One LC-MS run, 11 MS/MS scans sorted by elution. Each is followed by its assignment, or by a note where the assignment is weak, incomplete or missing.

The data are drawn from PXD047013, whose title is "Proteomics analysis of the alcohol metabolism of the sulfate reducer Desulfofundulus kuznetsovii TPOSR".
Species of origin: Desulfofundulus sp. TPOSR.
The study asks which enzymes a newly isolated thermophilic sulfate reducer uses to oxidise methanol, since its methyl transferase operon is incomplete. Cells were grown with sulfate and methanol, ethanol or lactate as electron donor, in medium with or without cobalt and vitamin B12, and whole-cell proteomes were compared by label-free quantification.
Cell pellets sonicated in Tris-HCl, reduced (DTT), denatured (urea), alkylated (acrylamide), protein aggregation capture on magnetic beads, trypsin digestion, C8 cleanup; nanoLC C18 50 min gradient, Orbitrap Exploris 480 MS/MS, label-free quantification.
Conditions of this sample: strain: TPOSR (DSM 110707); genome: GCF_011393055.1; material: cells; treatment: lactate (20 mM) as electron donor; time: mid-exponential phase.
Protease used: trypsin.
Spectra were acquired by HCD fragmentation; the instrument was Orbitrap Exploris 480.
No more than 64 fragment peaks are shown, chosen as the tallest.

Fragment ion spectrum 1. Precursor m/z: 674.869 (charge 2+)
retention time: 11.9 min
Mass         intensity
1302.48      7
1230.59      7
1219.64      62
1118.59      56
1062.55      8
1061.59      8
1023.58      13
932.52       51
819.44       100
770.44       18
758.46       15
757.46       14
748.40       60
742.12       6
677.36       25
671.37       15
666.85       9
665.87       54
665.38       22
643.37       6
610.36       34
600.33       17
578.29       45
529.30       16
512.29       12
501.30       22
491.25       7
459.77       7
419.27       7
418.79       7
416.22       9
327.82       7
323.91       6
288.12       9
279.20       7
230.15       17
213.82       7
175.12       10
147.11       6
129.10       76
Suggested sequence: KTGEIAAVSSTQR via the M+1 peak
Assignment confidence: 99%
Ions assigned: [(175.12, "y1"), (230.15, "b2"), (288.12, "internal TGE"), (416.22, "b4"), (491.25, "y4"), (501.30, "a5"), (529.30, "b5"), (578.29, "y5"), (600.33, "b6"), (671.37, "b7"), (677.36, "y6"), (748.40, "y7"), (770.44, "b8"), (819.44, "y8"), (932.52, "y9"), (1118.59, "y11"), (1219.64, "y12")]

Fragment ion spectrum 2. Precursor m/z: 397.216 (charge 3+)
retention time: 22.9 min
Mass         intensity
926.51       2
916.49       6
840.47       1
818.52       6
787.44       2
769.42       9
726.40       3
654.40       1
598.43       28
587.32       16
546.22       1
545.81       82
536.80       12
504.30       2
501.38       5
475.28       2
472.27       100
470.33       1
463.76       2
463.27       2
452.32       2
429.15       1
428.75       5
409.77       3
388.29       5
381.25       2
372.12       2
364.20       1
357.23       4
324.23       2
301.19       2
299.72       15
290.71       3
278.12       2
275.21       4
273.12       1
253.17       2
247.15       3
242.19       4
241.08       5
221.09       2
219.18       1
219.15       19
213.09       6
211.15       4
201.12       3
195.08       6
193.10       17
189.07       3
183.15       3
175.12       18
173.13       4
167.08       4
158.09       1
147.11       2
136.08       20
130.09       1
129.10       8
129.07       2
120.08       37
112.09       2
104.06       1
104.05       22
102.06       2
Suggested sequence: EE(-18.01)MGYPLLKK
Assignment confidence: 45%
Runners-up: E(-18.01)EMGYPLLKK [45%]
These differ only in where the modification sits.
Ions assigned (top candidate): [(102.06, "a1"), (104.05, "M immonium"), (129.10, "y1-H2O"), (130.09, "y1-NH3"), (136.08, "Y immonium"), (147.11, "y1"), (213.09, "a2"), (241.08, "b2"), (275.21, "y2"), (299.72, "y5(2+)"), (324.23, "internal PLL"), (372.12, "b3"), (381.25, "y6(2+)"), (388.29, "y3"), (409.77, "y7(2+)"), (429.15, "b4"), (452.32, "internal PLLK"), (475.28, "y8(2+)"), (501.38, "y4"), (598.43, "y5"), (818.52, "y7")]

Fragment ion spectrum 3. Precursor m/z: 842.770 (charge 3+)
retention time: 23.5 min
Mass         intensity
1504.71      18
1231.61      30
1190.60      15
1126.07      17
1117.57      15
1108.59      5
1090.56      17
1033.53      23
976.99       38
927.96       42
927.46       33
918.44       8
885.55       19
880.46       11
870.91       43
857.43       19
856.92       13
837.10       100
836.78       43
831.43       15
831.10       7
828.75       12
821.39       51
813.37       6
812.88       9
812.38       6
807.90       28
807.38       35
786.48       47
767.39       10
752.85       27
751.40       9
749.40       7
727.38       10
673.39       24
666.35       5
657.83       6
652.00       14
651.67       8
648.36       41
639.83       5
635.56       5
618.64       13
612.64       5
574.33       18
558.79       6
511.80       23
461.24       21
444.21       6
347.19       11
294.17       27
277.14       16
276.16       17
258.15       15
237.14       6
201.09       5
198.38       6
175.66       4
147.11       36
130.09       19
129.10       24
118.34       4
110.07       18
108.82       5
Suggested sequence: HRPQFTPH(+15.99)VDTGDHVIVINAEK
Assignment confidence: 70%
Ions assigned: [(110.07, "H immonium"), (129.10, "y1-H2O"), (130.09, "y1-NH3"), (147.11, "y1"), (201.09, "internal AE"), (237.14, "internal HV"), (258.15, "y2-H2O"), (276.16, "y2"), (277.14, "b2-NH3"), (294.17, "b2"), (347.19, "y3"), (444.21, "y4-NH3"), (461.24, "y4"), (511.80, "y9(2+)"), (558.79, "b9(2+)"), (574.33, "y5"), (639.83, "y12-NH3(2+)"), (648.36, "y12(2+)"), (657.83, "b11-H2O(2+)"), (666.35, "b5"), (673.39, "y6"), (749.40, "b6-H2O"), (752.85, "b13(2+)"), (767.39, "b6"), (786.48, "y7"), (812.38, "b14-H2O(2+)"), (812.88, "b14-NH3(2+)"), (821.39, "b14(2+)"), (836.78, "prec-H2O(3+)"), (837.10, "prec-NH3(3+)"), (870.91, "b15(2+)"), (880.46, "y16(2+)"), (885.55, "y8"), (918.44, "b16-H2O(2+)"), (927.46, "b16(2+)"), (927.96, "b16(2+) iso1"), (976.99, "b17(2+)"), (1033.53, "b18(2+)"), (1090.56, "b19(2+)"), (1117.57, "b20-NH3(2+)"), (1126.07, "b20(2+)"), (1190.60, "b21(2+)"), (1231.61, "b10"), (1504.71, "b13")]

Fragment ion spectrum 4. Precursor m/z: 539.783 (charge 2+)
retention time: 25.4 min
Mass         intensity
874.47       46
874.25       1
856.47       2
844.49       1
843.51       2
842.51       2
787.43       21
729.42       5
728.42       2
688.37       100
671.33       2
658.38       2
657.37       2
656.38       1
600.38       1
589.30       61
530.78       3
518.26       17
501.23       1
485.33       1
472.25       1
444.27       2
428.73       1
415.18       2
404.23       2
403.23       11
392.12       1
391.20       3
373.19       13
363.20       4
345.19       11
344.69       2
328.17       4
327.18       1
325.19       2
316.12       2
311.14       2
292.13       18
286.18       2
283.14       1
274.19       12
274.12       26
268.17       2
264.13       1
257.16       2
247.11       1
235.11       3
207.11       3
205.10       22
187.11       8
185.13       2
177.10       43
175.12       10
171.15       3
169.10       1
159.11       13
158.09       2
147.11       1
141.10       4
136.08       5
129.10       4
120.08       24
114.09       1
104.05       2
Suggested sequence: GFSVVAN(+0.98)EVR
Assignment confidence: 99%
Ions assigned: [(120.08, "F immonium"), (158.09, "y1-NH3"), (159.11, "internal SV-CO"), (169.10, "internal SV-H2O"), (175.12, "y1"), (177.10, "a2"), (187.11, "internal SV"), (205.10, "b2"), (207.11, "internal FS-CO"), (235.11, "internal FS"), (257.16, "y2-NH3"), (264.13, "a3"), (268.17, "internal SVV-H2O"), (274.12, "b3-H2O"), (274.19, "y2"), (286.18, "internal SVV"), (292.13, "b3"), (316.12, "internal AN(+0.98)E"), (344.69, "y6(2+)"), (363.20, "a4"), (373.19, "b4-H2O"), (391.20, "b4"), (403.23, "y3"), (415.18, "internal VAN(+0.98)E"), (428.73, "y8-H2O(2+)"), (472.25, "b5-H2O"), (501.23, "y4-NH3"), (518.26, "y4"), (530.78, "prec-H2O(2+)"), (589.30, "y5"), (688.37, "y6"), (787.43, "y7"), (874.47, "y8")]

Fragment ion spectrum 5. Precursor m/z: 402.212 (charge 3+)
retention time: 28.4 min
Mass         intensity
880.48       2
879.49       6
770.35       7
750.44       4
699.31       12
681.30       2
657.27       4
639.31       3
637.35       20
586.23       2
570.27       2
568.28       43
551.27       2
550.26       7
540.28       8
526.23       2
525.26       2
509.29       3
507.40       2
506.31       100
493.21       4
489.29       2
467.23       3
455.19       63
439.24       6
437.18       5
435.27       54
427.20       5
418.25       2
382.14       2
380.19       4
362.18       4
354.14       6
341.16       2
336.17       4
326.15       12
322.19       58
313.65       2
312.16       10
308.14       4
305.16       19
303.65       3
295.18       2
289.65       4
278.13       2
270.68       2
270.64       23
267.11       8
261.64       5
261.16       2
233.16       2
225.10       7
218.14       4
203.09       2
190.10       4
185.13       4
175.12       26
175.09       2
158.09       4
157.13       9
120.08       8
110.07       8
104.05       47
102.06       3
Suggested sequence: HTSIMEAFRI
Assignment confidence: 95%
Ions assigned: [(102.06, "E immonium"), (104.05, "M immonium"), (110.07, "H immonium"), (120.08, "F immonium"), (218.14, "y3(2+)"), (308.14, "b3-H2O"), (326.15, "b3"), (341.16, "b6-H2O(2+)"), (418.25, "y3-NH3"), (435.27, "y3"), (439.24, "b4"), (489.29, "y4-NH3"), (506.31, "y4"), (570.27, "b5"), (681.30, "b6-H2O"), (699.31, "b6"), (770.35, "b7")]

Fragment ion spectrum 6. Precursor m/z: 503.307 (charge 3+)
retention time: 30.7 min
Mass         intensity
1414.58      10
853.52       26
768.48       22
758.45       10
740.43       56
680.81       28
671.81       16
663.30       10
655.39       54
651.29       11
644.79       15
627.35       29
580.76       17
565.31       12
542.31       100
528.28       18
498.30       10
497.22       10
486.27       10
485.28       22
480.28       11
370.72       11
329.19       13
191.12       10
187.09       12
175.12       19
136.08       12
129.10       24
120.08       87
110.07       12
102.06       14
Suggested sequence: NKGVD(+14.02)VLILGGVGPR
Assignment confidence: 70%
Runners-up: NK(+14.02)GVDVLILGGVGPR [20%]
These differ only in where the modification sits.
Ions assigned (top candidate): [(175.12, "y1"), (191.12, "b4-H2O(2+)"), (329.19, "y3"), (370.72, "b7(2+)"), (485.28, "y5"), (528.28, "b5"), (542.31, "y6"), (627.35, "b6"), (655.39, "y7"), (740.43, "b7"), (768.48, "y8"), (853.52, "b8")]

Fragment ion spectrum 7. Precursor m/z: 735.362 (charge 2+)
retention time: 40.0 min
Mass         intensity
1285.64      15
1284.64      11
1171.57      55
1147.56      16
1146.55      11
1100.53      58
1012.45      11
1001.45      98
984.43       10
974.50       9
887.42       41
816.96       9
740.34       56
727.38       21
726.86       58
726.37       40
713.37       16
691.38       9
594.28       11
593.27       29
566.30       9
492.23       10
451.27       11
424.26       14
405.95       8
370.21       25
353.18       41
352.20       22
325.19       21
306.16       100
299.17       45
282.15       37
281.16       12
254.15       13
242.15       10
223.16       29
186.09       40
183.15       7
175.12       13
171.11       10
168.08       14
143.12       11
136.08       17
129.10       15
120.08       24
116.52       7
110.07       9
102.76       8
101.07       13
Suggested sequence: unknown

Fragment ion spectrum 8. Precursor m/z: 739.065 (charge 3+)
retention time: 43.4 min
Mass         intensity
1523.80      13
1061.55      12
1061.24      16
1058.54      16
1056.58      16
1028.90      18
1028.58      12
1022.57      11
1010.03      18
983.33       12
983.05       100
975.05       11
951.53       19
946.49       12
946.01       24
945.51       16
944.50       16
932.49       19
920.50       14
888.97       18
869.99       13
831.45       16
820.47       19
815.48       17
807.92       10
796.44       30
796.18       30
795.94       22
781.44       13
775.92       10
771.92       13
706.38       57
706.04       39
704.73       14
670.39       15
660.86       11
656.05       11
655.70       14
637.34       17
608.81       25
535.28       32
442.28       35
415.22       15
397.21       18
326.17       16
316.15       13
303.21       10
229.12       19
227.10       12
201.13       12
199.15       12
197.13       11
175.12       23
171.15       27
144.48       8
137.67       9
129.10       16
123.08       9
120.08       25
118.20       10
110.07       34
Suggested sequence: VPELDAQLVAENVAAQIEKR with a sodium ion in place of a proton (+21.982 Da) (unlocalised)
Assignment confidence: 90%
Ions assigned: [(175.12, "y1"), (197.13, "b2"), (303.21, "y2"), (326.17, "b3"), (415.22, "y3-NH3"), (706.04, "y19(3+)"), (706.38, "y19(3+) iso1"), (795.94, "y14(2+)"), (796.44, "y14(2+) iso1"), (815.48, "y7"), (831.45, "y15(2+)"), (888.97, "y16(2+)"), (945.51, "y17(2+)"), (946.01, "y17(2+) iso1"), (1010.03, "y18(2+)"), (1028.58, "y9"), (1058.54, "y19(2+)")]

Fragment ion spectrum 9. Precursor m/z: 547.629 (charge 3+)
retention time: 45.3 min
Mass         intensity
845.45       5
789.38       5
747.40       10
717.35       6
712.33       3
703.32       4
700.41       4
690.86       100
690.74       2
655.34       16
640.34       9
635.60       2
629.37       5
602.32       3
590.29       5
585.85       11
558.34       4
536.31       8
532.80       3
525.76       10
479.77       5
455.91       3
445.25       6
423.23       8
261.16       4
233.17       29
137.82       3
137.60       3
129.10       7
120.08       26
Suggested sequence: FITSEEVIAALQARA and a sodium ion in place of a proton (+21.982 Da), position not fixed by the fragments
Assignment confidence: 90%
Ions assigned: [(120.08, "F immonium"), (233.17, "a2"), (261.16, "b2"), (445.25, "y4"), (558.34, "y5"), (629.37, "y6"), (640.34, "y12(2+)"), (690.86, "y13(2+)"), (700.41, "y7"), (747.40, "y14(2+)")]

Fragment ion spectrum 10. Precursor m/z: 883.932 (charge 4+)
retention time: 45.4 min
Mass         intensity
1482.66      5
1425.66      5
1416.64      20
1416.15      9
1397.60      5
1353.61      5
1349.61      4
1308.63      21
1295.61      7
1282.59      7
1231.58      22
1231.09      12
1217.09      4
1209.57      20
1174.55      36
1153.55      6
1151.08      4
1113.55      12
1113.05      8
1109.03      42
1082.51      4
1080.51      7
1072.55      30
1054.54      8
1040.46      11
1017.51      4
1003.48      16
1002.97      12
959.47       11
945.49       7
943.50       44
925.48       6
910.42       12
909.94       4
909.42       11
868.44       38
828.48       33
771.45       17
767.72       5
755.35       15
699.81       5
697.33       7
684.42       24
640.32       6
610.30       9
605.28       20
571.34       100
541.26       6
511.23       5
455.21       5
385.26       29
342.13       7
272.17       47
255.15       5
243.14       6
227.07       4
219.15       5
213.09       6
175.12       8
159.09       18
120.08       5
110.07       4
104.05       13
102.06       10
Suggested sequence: VFQQHDLPDEVPEFHVSPDMLE(+14.02)DGGIW(+15.99)LPR
Assignment confidence: 80%
Runners-up: VFQQHDLPDEVPEFHVSPDM(+15.99)LED(+14.02)GGIWLPR [5%]
These differ only in where the modification sits.
Ions assigned (top candidate): [(102.06, "E immonium"), (104.05, "M immonium"), (110.07, "H immonium"), (120.08, "F immonium"), (159.09, "W immonium"), (175.12, "y1"), (213.09, "internal PD"), (219.15, "a2"), (255.15, "y2-NH3"), (272.17, "y2"), (342.13, "internal PDE"), (385.26, "y3"), (455.21, "internal LPDE"), (511.23, "internal PEFH"), (541.26, "internal FQQH"), (605.28, "b10(2+)"), (610.30, "internal PEFHV"), (640.32, "b5"), (697.33, "internal PEFHVS"), (755.35, "b6"), (868.44, "b7"), (909.94, "b15(2+)"), (959.47, "b16(2+)"), (1002.97, "b17(2+)"), (1003.48, "b17(2+) iso1"), (1054.54, "y9-H2O"), (1072.55, "y9"), (1080.51, "b9"), (1109.03, "b19(2+)"), (1113.05, "y19(2+)"), (1113.55, "y19(2+) iso1"), (1174.55, "b20(2+)"), (1209.57, "b10"), (1231.09, "b21(2+)"), (1231.58, "b21(2+) iso1"), (1308.63, "b11")]

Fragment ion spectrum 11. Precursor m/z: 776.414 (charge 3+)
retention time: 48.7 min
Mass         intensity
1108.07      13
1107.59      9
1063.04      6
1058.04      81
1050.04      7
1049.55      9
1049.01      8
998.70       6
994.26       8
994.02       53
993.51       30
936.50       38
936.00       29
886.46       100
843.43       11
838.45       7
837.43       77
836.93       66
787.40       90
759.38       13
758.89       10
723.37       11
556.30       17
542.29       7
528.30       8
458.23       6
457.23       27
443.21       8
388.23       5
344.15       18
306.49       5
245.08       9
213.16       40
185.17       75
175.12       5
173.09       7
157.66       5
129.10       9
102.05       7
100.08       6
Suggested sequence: LVEDVVVGAMTAESALSYFR(+14.02)R
Assignment confidence: 45%
Runners-up: LVEDVVVGAMTAE(+14.02)SALSYFRR [40%]
These differ only in where the modification sits.
Ions assigned (top candidate): [(102.05, "E immonium"), (173.09, "internal TA"), (175.12, "y1"), (185.17, "a2"), (213.16, "b2"), (245.08, "internal ED"), (344.15, "internal VED"), (443.21, "internal VEDV"), (457.23, "b4"), (556.30, "b5"), (723.37, "y12(2+)"), (758.89, "y13(2+)"), (787.40, "y14(2+)"), (836.93, "y15(2+)"), (837.43, "y15(2+) iso1"), (838.45, "y6-NH3"), (886.46, "y16(2+)"), (936.00, "y17(2+)"), (936.50, "y17(2+) iso1"), (993.51, "y18(2+)"), (994.02, "y18(2+) iso1"), (1058.04, "y19(2+)"), (1107.59, "y20(2+)")]